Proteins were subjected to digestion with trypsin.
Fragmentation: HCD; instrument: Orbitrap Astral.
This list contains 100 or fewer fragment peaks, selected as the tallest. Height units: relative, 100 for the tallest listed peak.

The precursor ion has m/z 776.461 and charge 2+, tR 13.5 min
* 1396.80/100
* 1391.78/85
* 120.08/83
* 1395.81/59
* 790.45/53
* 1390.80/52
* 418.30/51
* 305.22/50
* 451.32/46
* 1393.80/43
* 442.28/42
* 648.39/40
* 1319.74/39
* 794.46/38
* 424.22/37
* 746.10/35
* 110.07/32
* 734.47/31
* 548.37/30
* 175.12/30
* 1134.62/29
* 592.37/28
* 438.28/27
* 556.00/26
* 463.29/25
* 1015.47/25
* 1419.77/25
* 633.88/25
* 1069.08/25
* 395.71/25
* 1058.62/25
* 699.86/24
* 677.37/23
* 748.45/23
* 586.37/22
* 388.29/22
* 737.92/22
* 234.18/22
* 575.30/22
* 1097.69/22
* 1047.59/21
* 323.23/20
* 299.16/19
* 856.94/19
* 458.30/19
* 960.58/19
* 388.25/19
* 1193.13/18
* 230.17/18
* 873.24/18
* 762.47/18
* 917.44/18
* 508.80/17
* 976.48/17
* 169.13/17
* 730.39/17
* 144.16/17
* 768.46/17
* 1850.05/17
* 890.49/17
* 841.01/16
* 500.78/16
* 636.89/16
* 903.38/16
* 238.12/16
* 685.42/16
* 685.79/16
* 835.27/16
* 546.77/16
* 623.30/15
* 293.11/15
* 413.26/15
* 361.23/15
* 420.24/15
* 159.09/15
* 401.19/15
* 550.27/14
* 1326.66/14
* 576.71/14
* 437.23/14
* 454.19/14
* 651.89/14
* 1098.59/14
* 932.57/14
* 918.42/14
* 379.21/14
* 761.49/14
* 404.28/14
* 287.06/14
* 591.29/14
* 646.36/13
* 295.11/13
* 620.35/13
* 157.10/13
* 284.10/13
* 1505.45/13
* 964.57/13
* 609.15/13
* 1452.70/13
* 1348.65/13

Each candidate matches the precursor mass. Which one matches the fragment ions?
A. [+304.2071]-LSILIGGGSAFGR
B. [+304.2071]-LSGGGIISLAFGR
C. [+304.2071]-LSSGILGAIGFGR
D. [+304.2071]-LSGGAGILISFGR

[+304.2071]-LSSGILGAIGFGR, listed as C.

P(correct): 99%
Peak annotations: 175.12 is y1 +R, 379.21 is y3 +FG, 620.35 is y6 +AIG, 677.37 is y7 +G, 790.45 is y8 +L, 1047.59 is y11 +SGI, 1134.62 is y12 +S, 418.30 is b1 +[+304.2071]-L, 592.37 is b3 +SS, 762.47 is b5 +GI, 932.57 is b7 +LG, 734.47 is a5, 120.08 is imm. F, 305.22 is tag ion